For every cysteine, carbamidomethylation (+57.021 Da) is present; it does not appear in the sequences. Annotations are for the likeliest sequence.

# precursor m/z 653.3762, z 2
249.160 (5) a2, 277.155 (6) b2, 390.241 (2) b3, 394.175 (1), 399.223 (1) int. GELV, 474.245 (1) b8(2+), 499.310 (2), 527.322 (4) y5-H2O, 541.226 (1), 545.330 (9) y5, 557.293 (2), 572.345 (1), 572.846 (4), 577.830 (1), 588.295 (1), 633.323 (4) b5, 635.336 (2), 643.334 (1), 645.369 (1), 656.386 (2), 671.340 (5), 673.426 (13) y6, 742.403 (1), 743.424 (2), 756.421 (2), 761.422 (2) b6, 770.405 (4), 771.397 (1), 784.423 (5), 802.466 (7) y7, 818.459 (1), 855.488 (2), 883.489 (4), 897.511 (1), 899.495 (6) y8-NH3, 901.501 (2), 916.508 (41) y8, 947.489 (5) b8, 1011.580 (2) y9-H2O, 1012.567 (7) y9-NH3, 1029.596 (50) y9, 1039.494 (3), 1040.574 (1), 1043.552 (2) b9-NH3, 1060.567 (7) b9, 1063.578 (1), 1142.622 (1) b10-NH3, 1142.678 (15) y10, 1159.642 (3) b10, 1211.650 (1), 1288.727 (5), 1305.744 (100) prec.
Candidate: YLINEKGELVK
P(correct): 99%
Other candidates: none close
Modified residues: none; Molecular formula: C60H100N14O18; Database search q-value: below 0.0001; Residues whose order the peaks leave open: G7-E8

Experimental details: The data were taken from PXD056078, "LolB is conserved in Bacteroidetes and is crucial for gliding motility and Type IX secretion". The sample was prepared from Flavobacterium johnsoniae. For digestion, trypsin was used. Instrument for these spectra: timsTOF Pro.